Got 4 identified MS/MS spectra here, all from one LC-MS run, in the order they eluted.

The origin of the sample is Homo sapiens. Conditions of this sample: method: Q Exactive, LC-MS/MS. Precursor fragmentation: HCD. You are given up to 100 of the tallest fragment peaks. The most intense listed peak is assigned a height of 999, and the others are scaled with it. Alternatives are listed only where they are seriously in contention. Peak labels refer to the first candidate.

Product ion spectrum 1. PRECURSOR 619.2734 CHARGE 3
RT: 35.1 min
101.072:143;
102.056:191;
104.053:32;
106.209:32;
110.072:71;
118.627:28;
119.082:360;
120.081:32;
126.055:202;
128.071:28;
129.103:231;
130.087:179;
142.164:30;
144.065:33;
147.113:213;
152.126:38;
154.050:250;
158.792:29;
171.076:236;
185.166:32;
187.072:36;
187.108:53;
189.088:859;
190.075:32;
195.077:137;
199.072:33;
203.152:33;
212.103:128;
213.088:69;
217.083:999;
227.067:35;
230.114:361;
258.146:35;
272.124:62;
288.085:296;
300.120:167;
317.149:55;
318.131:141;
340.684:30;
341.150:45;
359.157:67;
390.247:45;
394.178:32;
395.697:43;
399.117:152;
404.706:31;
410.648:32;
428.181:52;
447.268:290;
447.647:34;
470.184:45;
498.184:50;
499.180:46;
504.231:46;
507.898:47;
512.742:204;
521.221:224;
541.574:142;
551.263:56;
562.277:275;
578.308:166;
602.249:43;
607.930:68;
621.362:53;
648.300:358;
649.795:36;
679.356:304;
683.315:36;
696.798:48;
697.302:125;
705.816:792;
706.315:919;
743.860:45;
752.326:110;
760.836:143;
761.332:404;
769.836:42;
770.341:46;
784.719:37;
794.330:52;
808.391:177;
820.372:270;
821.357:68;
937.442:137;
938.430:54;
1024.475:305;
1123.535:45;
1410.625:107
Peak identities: y(1) +K 147.113 | y(3) +SR 390.247 | y(4) +G 447.268 | y(5) +M 578.308 | y(6) +T 679.356 | y(7) +E 808.391 | y(7)^2 404.706 | y(8) +E 937.442 | y(9) +S 1024.475 | y(9)^2 512.742 | y(10) +V 1123.535 | y(10)^2 562.277 | y(12)^2 +GD 648.300 | y(13) +N[Deamidated] 1410.625 | y(13)^2 705.816 | y(14)^2 +Q 769.836 | y(15)^2 +T 820.372 | b(2) +SE 217.083 | b(3) +T 318.131 | y(1)-18 129.103 | y(1)-17 130.087 | y(7)-18^2 395.697 | y(9)-17^2 504.231 | y(13)-17^2 697.302 | y(14)-18^2 760.836 | y(14)-17^2 761.332 | b(2)-18 199.072 | b(3)-18 300.120 | b(4)-18 428.181 | a(2) 189.088 | int VS 187.108 | int TQ-18 212.103 | int TQ 230.114 | int GDV 272.124 | int N[Deamidated]GD 288.085 | int ETQ 359.157 | imm Q 101.072 | imm E 102.056 | imm M 104.053 | y(13)^2 13C 706.315 | y(14)^2 13C 770.341
Sequence: SETQN[Deamidated]GDVSEETMGSRK (99%)
Backbone bonds with an ion: 13 of 16

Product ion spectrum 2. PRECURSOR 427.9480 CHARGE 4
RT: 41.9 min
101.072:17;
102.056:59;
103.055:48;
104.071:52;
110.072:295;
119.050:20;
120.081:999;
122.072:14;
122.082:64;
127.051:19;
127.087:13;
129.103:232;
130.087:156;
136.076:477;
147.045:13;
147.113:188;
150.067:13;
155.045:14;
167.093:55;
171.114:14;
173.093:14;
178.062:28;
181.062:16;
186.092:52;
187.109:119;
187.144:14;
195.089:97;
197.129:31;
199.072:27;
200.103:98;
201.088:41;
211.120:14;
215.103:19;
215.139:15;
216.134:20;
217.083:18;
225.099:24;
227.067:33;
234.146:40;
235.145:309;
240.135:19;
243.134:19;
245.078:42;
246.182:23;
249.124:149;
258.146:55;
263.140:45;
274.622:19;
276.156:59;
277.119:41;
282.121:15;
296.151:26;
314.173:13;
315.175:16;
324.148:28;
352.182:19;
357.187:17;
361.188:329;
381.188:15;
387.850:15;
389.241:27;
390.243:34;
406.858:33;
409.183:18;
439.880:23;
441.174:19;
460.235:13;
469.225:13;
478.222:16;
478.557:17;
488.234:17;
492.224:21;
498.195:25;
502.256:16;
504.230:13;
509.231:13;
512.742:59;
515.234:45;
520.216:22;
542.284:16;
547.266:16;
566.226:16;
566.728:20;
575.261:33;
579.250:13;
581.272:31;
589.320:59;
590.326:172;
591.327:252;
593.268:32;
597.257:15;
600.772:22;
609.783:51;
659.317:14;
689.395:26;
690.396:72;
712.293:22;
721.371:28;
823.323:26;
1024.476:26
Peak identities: y(1) +K 147.113 | y(2) +S 234.146 | y(6) 721.371 | y(6)^2 361.188 | y(8)^2 +TD 469.225 | y(9) +S 1024.476 | y(9)^2 512.742 | y(10)^2 +H 581.272 | y(10)^3 387.850 | y(11)^2 +G 609.783 | y(11)^3 406.858 | y(12)^2 +V 659.317 | y(12)^3 439.880 | y(13)^3 +D 478.222 | b(2) +FE 277.119 | y(1)-18 129.103 | y(1)-17 130.087 | y(2)-18 216.134 | y(6)-18^2 352.182 | y(9)-17^2 504.230 | y(11)-18^2 600.772 | a(2) 249.124 | int GH-28 167.093 | int DV-28 187.109 | int GH 195.089 | int TD-18 199.072 | int DV 215.103 | int TD 217.083 | int HS 225.099 | int ED-18 227.067 | int ED 245.078 | int GHS 282.121 | int ARE 357.187 | int VGHS 381.188 | int DVGH 409.183 | int HSTD 441.174 | int AREM 488.234 | imm E 102.056 | imm H 110.072 | imm F 120.081 | y(13)^3 13C 478.557
Sequence: FEDVGHSTDAREMSK (99%)
Backbone bonds with an ion: 9 of 14

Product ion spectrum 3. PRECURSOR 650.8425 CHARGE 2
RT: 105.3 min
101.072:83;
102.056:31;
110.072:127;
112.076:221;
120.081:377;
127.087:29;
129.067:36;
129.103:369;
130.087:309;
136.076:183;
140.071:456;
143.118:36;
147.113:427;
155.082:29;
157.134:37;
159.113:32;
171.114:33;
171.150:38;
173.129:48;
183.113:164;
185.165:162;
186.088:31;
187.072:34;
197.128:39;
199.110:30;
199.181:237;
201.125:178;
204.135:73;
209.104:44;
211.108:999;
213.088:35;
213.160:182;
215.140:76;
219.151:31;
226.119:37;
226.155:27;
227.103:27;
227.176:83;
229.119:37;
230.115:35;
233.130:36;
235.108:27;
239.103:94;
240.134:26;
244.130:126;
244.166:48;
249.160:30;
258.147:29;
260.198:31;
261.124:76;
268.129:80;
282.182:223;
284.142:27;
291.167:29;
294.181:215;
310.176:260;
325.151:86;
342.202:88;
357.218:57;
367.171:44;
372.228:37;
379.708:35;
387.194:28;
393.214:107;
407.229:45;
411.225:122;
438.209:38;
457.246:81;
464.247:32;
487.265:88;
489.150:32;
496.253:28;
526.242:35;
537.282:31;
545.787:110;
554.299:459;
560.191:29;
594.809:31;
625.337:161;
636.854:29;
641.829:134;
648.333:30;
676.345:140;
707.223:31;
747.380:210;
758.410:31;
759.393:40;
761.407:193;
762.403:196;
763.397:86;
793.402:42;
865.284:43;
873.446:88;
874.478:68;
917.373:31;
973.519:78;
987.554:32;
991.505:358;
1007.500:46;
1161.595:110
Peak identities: y(1) +K 147.113 | y(2) +F 294.181 | y(3) +Y 457.246 | y(4) +P 554.299 | y(5) +A 625.337 | y(6) +H 762.403 | y(8) +TQ 991.505 | y(8)^2 496.253 | y(9)^2 +V 545.787 | y(10) +A 1161.595 | b(1) +[Acetyl]-P 140.071 | b(2) +A 211.108 | b(3) +V 310.176 | b(4) +T 411.225 | b(6) +QH 676.345 | b(7) +A 747.380 | b(9) +PY 1007.500 | y(1)-18 129.103 | y(1)-17 130.087 | y(9)-17^2 537.282 | b(4)-18 393.214 | a(1) 112.076 | a(2) 183.113 | a(3) 282.182 | precursor-18^2 641.829 | int AV-28 143.118 | int AV 171.114 | int VT-28 173.129 | int VT 201.125 | int HA 209.104 | int TQ 230.115 | int PY-28 233.130 | int PY 261.124 | int TQH 367.171 | int TQHA 438.209 | imm Q 101.072 | imm H 110.072 | imm F 120.081 | imm Y 136.076
Sequence: [Acetyl]-PAVTQHAPYFK (99%)
Backbone bonds with an ion: 10 of 10

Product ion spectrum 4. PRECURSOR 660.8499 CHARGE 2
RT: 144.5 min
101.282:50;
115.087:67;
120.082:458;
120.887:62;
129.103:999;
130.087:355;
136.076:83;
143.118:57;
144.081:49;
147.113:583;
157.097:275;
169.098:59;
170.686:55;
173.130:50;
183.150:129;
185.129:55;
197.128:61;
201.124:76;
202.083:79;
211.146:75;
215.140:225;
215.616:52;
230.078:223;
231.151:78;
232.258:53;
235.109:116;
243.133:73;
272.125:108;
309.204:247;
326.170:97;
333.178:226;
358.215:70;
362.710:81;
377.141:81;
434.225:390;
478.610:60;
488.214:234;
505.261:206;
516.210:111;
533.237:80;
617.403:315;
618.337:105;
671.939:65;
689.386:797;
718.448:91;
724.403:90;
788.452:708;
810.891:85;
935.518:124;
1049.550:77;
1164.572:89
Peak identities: y(1) +K 147.113 | y(3) +GE 333.178 | y(4) +T 434.225 | y(5) +A 505.261 | y(6) +L 618.337 | y(7) +A 689.386 | y(8) +V 788.452 | y(9) +F 935.518 | y(10) +N 1049.550 | b(2) +[Carbamyl]-VE 272.125 | b(4) +NF 533.237 | y(1)-18 129.103 | y(1)-17 130.087 | b(4)-17 516.210 | a(1) 115.087 | int AL 185.129 | imm F 120.082
Sequence: [Carbamyl]-VENFVALATGEK (99%)
Backbone bonds with an ion: 9 of 11